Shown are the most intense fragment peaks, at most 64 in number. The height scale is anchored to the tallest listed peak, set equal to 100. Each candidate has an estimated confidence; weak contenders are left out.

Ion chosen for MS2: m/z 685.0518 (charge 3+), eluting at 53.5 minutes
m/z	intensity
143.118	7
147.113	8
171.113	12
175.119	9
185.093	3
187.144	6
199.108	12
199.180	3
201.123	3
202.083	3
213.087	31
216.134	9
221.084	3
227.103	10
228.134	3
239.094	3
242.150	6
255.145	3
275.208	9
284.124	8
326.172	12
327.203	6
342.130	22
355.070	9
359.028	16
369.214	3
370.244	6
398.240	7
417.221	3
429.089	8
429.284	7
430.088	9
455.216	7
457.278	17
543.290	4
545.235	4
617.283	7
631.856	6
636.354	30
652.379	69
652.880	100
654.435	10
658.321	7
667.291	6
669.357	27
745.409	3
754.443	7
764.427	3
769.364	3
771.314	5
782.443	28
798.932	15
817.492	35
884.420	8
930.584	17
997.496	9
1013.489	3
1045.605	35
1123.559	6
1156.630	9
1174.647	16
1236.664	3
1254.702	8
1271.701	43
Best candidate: SKGLAPDLPEDLYH[+15.9949]LIKK, likely, 70%
Fragment annotation: 1271.701 is y10, 1045.605 is y8, 817.492 is y6, 213.087 is int PD, 636.354 is y10^2+, 782.443 is b8, 669.357 is b7, 342.130 is int PED, 457.278 is b5, 930.584 is y7, 1174.647 is y9, 798.932 is y13^2+, 199.108 is b2-NH3, 171.113 is int GL, 326.172 is int PDL, 654.435 is y5, 227.103 is int PE, 216.134 is b2, 275.208 is y2, 1156.630 is y9-H2O, 147.113 is y1, 284.124 is int APD, 455.216 is int DLPE, 143.118 is int GL-CO, 754.443 is a8, 429.284 is a5, 370.244 is int KGLA, 1123.559 is b11, 667.291 is int PDLPED, 242.150 is int GLA, 545.235 is int DLYH[+15.9949], 543.290 is int LYH[+15.9949]L, 764.427 is b8-H2O, 185.093 is int PD-CO, 369.214 is b4-NH3, 255.145 is b3-H2O

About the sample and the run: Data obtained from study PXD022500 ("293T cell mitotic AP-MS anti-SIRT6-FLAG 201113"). Material from Homo sapiens was analysed. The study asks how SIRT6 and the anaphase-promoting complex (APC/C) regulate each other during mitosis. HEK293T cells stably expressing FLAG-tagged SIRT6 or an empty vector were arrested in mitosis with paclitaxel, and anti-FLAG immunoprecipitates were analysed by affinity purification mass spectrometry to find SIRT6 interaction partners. The sample: strain: HEK293T; material: cells; treatment: paclitaxel (mitotic arrest); time: mitosis; medium: DMEM with 10% fetal bovine serum; extract: anti-FLAG immunoprecipitation, in-gel digest. Proteins were cut into peptides with trypsin. Spectra were recorded on Q Exactive HF using HCD fragmentation.